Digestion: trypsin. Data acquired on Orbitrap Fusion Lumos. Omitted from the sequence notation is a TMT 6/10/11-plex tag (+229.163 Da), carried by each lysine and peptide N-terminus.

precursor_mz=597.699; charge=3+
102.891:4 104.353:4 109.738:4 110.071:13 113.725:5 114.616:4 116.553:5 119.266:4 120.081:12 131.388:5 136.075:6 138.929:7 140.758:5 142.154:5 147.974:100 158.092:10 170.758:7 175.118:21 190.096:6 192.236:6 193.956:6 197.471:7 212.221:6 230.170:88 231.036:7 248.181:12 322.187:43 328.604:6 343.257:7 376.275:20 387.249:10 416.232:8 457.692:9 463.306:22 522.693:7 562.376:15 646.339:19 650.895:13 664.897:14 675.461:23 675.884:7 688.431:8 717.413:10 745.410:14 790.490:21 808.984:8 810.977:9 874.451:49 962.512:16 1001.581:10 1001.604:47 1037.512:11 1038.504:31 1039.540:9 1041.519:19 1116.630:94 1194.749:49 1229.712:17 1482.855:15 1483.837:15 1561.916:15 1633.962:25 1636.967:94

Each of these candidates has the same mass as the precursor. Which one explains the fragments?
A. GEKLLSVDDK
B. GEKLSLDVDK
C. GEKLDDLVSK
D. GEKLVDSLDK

Option C: GEKLDDLVSK. Ion types: b and y; matched: 5 for A, 5 for B, 12 for C and 5 for D.

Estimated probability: 99%
Identified fragments:
m/z 376.275: y1
m/z 463.306: y2
m/z 562.376: y3
m/z 675.461: y4
m/z 790.490: y5
m/z 688.431: y8²⁺
m/z 416.232: b2
m/z 387.249: b3²⁺
m/z 1001.604: b5
m/z 1116.630: b6
m/z 1229.712: b7
m/z 664.897: b8²⁺
m/z 230.170: intact tag